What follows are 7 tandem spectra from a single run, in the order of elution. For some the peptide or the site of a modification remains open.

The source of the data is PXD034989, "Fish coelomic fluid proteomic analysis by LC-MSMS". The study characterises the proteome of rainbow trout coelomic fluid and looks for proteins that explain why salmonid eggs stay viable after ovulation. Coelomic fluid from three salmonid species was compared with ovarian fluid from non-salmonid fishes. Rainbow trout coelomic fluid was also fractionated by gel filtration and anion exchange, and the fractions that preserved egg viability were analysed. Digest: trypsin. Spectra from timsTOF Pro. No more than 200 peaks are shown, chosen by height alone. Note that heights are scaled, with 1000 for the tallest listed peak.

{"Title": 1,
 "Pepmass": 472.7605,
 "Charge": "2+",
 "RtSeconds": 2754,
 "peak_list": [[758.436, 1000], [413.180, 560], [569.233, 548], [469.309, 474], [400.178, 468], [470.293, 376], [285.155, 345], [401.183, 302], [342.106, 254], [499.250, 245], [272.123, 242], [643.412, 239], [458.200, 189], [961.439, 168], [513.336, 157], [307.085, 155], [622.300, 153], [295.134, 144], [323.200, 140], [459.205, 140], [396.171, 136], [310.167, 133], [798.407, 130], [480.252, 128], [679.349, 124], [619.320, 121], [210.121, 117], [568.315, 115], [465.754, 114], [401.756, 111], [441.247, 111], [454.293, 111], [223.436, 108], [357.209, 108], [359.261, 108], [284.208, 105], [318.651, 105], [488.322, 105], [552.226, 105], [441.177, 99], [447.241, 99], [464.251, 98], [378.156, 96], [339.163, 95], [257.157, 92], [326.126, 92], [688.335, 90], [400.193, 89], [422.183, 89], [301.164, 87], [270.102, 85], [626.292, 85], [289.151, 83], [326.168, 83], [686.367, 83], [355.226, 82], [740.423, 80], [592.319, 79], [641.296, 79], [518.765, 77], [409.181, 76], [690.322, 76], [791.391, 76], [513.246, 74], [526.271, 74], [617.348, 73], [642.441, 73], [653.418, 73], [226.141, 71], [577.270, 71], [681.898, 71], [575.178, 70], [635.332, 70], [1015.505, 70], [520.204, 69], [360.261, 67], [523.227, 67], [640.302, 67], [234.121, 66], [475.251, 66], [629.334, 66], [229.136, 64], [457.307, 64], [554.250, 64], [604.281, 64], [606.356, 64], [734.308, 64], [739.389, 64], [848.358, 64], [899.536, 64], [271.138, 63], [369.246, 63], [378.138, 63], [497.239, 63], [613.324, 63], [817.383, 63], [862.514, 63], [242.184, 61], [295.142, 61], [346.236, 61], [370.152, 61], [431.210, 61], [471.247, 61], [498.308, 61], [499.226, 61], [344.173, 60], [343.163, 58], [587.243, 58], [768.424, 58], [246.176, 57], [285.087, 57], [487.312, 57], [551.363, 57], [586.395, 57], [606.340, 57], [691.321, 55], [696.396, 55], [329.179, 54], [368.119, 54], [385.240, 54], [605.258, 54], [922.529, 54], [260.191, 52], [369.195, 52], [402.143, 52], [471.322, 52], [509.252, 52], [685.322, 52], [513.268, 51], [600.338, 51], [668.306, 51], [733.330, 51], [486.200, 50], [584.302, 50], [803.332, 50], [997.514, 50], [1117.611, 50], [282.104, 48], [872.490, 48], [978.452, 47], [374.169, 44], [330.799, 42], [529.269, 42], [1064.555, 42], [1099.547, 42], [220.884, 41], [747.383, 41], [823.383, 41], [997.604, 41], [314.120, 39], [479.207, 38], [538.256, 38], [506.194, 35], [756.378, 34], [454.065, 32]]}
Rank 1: WDGVQVLK - 0.98
Error: -6.6 ppm
Measured neutral mass: 943.506 Da
Fragment annotation: y7 758.436; b5-NH3 569.233; y4-H2O 469.309; int(DGVQ) 400.178; y4-NH3 470.293; int(GVQ) 285.155; int(DGV) 272.123; y6 643.412; b4 458.200; b7 798.407; y3 359.261; parent-NH3^2 464.251; y7-H2O 740.423; y2-H2O 242.184; y5 586.395; y2 260.191; b6 685.322; b6-NH3 668.306

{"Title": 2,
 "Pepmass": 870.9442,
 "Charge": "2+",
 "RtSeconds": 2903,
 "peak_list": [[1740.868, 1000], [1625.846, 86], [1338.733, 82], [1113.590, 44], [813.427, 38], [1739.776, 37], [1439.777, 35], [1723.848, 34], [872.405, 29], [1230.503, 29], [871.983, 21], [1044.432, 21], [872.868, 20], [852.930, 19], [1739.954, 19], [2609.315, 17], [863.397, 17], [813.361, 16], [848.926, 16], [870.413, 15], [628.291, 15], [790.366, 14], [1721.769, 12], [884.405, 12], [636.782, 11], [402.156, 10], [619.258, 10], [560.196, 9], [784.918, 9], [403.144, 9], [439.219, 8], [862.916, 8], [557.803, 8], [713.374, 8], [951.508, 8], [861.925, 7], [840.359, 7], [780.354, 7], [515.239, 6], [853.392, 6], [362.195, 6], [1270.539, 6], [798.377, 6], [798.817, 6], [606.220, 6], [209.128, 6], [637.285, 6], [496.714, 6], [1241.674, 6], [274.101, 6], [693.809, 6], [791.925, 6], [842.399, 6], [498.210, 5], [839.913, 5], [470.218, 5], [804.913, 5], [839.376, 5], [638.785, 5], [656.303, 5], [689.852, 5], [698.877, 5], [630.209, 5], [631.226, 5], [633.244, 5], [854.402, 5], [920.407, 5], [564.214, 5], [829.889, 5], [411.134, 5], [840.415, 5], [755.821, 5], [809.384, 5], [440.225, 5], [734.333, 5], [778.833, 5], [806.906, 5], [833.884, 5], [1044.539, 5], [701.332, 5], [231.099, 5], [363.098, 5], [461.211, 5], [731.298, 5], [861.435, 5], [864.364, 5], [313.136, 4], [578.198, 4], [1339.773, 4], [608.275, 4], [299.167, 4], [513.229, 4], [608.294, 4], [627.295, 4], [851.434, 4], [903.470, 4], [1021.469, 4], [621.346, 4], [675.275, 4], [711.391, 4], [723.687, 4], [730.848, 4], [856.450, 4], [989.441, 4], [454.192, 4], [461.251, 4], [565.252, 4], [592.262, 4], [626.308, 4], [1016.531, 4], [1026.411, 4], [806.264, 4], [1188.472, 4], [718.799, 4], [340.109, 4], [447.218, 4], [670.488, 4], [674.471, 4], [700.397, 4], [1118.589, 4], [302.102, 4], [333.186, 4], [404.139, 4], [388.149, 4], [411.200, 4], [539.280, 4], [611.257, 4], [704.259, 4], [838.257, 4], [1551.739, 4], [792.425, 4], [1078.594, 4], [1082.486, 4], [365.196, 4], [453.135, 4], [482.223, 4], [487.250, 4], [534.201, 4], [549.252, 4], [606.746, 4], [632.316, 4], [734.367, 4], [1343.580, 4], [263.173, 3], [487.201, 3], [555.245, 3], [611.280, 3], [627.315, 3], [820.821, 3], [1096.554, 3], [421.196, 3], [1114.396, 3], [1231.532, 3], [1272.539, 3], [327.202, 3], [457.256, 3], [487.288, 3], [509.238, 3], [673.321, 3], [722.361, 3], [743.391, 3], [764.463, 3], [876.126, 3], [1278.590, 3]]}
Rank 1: DGETPKPLIYYTSTR - 0.90
Error: +0.5 ppm
Measured neutral mass: 1739.874 Da
Fragment annotation: parent 1740.868; y14 1625.846; y11 1338.733; y9 1113.590; y14^2 813.427; y12 1439.777; b6 628.291; y6 790.366; y13^2 784.918; b4 403.144; b9 951.508; y10 1241.674; a3 274.101; y14-NH3^2 804.913; b12^2 689.852; y10^2 621.346; y12-H2O^2 711.391; y8 1016.531; y4-NH3 447.218; b8-NH3^2 411.200; b10-H2O 1096.554

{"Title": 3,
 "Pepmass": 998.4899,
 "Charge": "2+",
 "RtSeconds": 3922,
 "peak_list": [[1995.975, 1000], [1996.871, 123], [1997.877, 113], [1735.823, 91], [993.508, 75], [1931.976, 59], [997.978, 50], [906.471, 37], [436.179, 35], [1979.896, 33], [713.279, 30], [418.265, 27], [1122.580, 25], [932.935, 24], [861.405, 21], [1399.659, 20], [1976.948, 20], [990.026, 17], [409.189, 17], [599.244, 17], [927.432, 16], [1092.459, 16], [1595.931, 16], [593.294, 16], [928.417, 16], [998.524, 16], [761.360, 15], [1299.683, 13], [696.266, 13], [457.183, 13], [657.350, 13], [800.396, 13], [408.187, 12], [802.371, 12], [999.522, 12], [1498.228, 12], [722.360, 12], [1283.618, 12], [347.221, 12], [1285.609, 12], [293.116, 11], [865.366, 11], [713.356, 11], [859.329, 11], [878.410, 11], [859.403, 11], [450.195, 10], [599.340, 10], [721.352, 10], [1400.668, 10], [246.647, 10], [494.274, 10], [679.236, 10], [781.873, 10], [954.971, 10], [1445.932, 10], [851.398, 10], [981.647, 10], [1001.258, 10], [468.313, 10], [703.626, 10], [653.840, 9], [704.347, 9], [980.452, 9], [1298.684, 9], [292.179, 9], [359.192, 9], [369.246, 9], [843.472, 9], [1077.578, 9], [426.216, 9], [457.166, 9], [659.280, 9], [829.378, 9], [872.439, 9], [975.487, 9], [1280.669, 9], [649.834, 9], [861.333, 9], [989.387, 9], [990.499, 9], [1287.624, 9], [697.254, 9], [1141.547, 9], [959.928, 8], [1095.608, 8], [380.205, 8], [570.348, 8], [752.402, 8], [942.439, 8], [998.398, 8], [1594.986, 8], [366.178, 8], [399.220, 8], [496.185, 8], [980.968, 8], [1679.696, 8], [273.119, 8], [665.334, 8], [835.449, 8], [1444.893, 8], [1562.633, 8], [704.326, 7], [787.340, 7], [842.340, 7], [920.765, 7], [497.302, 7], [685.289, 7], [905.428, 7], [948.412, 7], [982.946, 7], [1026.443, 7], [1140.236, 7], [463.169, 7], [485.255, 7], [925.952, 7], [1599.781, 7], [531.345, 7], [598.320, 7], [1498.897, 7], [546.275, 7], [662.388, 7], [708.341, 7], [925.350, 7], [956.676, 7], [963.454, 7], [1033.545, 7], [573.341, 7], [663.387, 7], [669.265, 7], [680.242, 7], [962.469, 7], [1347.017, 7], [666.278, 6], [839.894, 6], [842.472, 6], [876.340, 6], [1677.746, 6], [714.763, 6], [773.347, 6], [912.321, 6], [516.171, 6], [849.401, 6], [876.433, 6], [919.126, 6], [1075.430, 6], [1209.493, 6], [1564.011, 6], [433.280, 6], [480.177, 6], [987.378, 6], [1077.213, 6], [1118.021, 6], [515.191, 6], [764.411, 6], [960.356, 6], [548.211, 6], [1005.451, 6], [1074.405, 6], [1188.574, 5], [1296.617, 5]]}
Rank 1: FLHSLDSYQALQGLM(+15.99)EK - 0.90
Error: -6.0 ppm
Measured neutral mass: 1994.965 Da
Fragment annotation: parent 1995.975; y15 1735.823; y5 593.294; y6-CH4SO 657.350; b7 800.396; y11 1283.618; b6 713.356; y15-H2O^2 859.403; y6 721.352; y3-CH4SO 359.192; b3-H2O 380.205; y6-NH3 704.326; b4 485.255; b8 963.454; y9 1033.545
Apparently also in the isolation window: GSQYYNYESPM(+15.99)MLALSK (2+), giving b3 273.119; y4 418.265; b4 436.179; y5 531.345; b5 599.244; y6 662.388; y8 906.471; y9 993.508; y11 1285.609; y12 1399.659

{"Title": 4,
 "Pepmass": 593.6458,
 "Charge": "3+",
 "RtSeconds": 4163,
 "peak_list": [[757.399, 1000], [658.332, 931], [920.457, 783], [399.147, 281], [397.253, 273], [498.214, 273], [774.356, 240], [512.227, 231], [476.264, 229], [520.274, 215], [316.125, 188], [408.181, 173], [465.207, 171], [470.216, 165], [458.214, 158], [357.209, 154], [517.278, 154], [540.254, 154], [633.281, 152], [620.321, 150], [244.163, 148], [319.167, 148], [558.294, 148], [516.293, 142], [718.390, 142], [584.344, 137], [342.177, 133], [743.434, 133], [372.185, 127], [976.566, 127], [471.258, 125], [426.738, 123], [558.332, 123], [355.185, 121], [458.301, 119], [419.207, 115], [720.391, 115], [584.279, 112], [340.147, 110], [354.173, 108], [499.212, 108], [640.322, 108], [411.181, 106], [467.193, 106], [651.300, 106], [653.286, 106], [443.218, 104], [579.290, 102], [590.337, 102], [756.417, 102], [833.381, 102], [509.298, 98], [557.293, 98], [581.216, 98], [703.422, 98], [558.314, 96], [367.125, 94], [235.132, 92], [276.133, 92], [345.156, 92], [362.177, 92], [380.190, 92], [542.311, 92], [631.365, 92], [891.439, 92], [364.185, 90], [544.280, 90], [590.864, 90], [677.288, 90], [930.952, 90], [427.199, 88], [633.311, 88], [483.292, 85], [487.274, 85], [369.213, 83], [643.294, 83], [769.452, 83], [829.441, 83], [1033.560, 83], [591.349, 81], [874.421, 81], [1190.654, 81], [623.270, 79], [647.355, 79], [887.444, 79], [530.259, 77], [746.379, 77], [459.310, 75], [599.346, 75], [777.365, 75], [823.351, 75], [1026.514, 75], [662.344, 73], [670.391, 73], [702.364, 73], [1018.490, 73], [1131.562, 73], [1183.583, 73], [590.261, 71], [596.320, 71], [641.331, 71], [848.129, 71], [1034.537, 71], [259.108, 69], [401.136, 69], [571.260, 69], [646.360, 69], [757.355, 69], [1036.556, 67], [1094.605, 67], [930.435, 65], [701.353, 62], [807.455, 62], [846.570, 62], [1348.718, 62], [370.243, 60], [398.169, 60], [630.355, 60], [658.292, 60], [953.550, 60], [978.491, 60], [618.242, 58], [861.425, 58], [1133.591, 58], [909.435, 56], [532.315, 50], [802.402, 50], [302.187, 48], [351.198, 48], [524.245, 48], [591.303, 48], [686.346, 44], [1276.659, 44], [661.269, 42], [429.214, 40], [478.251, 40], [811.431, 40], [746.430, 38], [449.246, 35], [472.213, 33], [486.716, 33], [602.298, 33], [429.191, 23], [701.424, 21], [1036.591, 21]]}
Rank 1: FQGVASGVLYVTC(+57.02)HLK - 0.90
Error: -1.7 ppm
Measured neutral mass: 1777.916 Da
Fragment annotation: y6 757.399; y5 658.332; y7 920.457; y3 397.253; int(VTC(+57.02)H) 498.214; int(TC(+57.02)HL) 512.227; b3-NH3 316.125; int(SGVL) 357.209; y8^2 517.278; y4-NH3 540.254; y9-NH3^2 558.294; a8 718.390; int(VTC(+57.02)H) isotope 499.212; y5-H2O 640.322; int(C(+57.02)HL) 411.181; y4 557.293; b2 276.133; int(YVT) 364.185; y8 1033.560; b8 746.379; b2-NH3 259.108; y11 1276.659

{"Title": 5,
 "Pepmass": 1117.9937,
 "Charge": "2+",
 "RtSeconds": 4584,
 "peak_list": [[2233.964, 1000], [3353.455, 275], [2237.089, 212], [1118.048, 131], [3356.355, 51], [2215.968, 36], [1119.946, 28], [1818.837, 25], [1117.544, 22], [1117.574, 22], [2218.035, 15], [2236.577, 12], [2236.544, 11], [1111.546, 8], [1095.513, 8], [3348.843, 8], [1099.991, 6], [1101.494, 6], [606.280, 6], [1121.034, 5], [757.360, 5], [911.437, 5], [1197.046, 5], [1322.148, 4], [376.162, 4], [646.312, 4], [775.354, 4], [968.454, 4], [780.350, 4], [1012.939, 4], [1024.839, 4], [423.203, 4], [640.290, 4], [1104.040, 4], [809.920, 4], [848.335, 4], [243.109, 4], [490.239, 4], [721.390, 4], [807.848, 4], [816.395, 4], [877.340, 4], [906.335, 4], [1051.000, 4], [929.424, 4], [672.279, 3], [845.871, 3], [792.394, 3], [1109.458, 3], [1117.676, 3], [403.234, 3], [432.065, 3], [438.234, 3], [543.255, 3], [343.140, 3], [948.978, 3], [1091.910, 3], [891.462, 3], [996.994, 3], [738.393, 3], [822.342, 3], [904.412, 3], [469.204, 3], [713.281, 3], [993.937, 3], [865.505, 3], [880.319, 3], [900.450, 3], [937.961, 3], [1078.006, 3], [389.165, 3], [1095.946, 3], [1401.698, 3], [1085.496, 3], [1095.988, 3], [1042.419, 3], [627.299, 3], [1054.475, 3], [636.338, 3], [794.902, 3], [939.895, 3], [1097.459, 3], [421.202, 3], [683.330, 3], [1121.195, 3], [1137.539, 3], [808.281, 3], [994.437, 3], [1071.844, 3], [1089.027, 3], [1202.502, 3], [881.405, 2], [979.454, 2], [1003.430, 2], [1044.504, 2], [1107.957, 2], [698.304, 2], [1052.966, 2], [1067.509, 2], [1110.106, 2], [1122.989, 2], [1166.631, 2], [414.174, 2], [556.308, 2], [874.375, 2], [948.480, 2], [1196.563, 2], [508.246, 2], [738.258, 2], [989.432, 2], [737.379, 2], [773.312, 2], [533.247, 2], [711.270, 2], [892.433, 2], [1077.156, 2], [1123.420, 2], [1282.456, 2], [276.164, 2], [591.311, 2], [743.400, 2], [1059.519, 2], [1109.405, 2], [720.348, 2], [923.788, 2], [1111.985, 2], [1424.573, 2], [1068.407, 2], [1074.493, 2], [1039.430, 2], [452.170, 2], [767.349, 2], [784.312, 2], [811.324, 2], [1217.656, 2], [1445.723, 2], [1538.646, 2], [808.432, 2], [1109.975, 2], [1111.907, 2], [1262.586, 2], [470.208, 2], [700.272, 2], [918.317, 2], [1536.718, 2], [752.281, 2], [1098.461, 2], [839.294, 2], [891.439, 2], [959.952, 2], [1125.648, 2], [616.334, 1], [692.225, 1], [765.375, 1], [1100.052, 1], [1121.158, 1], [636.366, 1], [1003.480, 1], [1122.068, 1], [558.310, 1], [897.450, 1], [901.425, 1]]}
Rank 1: MPFEC(+57.02)SSSLEVC(+57.02)ATTFVNR - 0.60
Measured neutral mass: 2233.973 Da
Fragment annotation: b3 376.162; y8 968.454; y5 636.338; y10 1196.563; y6 737.379; b9 1039.430; y7 808.432; b6 752.281; b7 839.294

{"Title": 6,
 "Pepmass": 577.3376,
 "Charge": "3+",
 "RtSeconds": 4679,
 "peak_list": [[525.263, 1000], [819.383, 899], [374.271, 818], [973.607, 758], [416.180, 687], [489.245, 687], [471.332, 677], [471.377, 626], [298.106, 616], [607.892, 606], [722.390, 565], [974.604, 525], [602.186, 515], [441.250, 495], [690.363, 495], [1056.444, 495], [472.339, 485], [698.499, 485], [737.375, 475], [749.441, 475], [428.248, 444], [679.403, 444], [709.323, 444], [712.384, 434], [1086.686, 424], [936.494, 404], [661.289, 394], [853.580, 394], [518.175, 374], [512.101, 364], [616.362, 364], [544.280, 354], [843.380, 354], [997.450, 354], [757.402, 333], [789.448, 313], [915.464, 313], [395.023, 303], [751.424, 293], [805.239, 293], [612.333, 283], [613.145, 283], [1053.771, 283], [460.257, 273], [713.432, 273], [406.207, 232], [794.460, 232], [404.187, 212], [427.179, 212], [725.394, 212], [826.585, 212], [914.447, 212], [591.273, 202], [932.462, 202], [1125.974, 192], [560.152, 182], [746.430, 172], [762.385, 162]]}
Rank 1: TLDADKIFELLPVKK - 0.90
Error: -6.7 ppm
Measured neutral mass: 1728.991 Da
Fragment annotation: y3 374.271; y8 973.607; y4 471.332; y10^2 607.892; y8 isotope 974.604; y13-H2O^2 749.441; y9 1086.686; b7 757.402

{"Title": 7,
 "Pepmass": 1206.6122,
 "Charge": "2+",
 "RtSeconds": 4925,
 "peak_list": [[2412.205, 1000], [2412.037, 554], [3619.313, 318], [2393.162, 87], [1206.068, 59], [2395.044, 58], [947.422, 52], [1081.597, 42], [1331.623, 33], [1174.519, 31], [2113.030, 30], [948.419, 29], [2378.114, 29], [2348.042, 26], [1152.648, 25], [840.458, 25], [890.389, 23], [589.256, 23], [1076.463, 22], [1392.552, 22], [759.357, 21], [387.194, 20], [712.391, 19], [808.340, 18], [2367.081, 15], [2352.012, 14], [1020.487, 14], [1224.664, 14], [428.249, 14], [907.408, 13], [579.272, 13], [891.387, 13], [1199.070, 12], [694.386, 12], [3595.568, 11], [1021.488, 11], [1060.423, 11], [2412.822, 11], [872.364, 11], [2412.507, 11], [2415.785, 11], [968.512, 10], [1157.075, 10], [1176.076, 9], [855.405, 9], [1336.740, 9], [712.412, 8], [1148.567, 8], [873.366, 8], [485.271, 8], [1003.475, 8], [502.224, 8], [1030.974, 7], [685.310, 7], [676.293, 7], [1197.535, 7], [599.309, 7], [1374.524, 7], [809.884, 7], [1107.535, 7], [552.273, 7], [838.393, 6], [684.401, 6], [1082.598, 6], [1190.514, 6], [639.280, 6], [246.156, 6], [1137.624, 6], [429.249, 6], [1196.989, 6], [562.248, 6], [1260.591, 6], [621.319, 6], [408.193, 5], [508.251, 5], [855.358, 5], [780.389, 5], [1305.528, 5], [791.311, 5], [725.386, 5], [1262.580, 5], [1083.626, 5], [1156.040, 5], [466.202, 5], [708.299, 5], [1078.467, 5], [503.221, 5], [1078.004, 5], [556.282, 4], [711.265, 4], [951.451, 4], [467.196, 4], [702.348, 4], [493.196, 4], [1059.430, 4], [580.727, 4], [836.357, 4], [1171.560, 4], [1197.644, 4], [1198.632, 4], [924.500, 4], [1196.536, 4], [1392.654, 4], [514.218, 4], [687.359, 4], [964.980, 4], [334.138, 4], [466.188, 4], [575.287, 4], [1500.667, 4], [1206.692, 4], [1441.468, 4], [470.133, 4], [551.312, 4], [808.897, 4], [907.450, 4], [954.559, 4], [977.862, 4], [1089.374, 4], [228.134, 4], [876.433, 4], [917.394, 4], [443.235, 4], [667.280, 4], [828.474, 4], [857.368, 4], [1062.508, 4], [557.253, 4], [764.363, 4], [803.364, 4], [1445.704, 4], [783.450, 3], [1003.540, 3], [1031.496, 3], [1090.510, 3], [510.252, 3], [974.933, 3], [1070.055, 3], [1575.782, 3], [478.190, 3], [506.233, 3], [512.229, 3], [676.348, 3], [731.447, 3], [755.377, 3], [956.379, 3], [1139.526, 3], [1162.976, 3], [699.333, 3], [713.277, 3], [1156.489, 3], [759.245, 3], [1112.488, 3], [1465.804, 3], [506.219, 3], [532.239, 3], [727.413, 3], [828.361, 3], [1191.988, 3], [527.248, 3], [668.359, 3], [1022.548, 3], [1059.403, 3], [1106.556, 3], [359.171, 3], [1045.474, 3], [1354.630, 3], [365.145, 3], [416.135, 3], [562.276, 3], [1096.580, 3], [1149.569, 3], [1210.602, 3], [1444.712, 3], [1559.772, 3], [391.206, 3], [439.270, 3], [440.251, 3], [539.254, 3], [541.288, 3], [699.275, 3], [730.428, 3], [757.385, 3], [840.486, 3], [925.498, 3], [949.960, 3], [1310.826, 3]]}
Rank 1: VTVQGGGIQQIAALEGMGLSDPDR - 0.90
Error: -0.7 ppm
Measured neutral mass: 2411.210 Da
Fragment annotation: parent 2412.205; y9 947.422; b11 1081.597; y13 1331.623; y21 2113.030; y9 isotope 948.419; b9 840.458; y5 589.256; y10 1076.463; y7 759.357; y3 387.194; b8 712.391; b4 428.249; b8-H2O 694.386; b10 968.512; y23^2 1157.075; y23-NH3^2 1148.567; b5 485.271; y4 502.224; y6-NH3 685.310; b7 599.309; a8 684.401; b11 isotope 1082.598; b4 isotope 429.249; y12 1260.591; y10-NH3 1059.430; y17^2 907.450; y14 isotope 1445.704; b15 1465.804; y22^2 1106.556; y14 1444.712